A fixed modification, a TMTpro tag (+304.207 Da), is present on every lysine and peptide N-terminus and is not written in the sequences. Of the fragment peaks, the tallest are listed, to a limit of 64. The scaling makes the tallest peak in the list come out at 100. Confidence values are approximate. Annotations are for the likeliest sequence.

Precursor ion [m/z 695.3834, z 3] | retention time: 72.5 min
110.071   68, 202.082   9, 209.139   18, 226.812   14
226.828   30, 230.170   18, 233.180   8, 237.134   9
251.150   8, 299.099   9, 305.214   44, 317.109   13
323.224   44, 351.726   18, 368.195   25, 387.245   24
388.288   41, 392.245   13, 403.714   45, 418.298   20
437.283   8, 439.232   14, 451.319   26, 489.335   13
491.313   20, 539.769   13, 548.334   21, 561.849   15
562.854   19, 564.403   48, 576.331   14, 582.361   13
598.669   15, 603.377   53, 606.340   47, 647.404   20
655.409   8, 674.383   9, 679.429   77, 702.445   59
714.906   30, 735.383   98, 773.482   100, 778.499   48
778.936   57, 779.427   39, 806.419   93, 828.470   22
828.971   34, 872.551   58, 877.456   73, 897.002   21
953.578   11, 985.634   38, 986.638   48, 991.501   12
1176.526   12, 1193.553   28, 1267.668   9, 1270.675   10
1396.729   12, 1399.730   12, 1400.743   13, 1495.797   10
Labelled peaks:
* 299.099 = NSD-18 internal
* 305.214 = intact tag
* 317.109 = NSD internal
* 392.245 = b1
* 491.313 = b2
* 564.403 = y2
* 606.340 = b3
* 647.404 = VDK internal
* 679.429 = y3
* 735.383 = b4
* 778.499 = y4
* 806.419 = b5
* 877.456 = b6
* 991.501 = b7
* 1176.526 = b9-17
* 1193.553 = b9
Sequences that fit:
1) SVDEAANSDIVDKL, probability 0.99
Mods: only the fixed ones
Monoisotopic mass: 2083.1294 Da
Error: -0.5 ppm
Observed mass: 2083.128 Da

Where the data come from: Protease: trypsin. Instrument used: Orbitrap Fusion Lumos.